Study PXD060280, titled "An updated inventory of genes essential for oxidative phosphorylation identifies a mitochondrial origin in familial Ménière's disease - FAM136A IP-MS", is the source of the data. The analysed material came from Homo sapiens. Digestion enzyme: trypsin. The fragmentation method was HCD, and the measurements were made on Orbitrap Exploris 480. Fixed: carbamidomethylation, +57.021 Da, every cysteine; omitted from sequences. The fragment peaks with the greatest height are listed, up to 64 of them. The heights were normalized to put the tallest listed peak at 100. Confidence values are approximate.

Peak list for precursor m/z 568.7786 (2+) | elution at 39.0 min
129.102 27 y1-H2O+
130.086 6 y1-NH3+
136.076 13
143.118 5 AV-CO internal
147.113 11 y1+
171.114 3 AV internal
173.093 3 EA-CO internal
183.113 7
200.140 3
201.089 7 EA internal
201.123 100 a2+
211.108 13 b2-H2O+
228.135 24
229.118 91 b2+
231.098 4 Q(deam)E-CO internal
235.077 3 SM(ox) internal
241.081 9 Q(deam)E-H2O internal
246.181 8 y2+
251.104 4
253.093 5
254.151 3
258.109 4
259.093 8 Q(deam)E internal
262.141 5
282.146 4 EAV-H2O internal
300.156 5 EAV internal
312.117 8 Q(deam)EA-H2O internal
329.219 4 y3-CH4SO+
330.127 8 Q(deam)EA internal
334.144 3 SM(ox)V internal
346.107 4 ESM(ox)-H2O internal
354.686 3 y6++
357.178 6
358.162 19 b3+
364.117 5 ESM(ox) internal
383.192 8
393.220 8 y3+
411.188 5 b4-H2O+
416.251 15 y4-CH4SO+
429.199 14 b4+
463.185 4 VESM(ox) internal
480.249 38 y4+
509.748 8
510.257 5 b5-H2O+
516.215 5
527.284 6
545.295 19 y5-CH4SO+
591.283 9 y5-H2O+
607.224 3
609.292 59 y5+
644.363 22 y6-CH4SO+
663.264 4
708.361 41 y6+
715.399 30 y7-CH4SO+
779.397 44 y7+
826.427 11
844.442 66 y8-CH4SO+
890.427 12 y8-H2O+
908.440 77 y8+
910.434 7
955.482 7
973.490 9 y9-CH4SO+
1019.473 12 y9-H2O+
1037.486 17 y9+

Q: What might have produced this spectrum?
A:
#1 VQ(deam)EAVESM(ox)VK | near certain, 99%

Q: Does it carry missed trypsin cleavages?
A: None.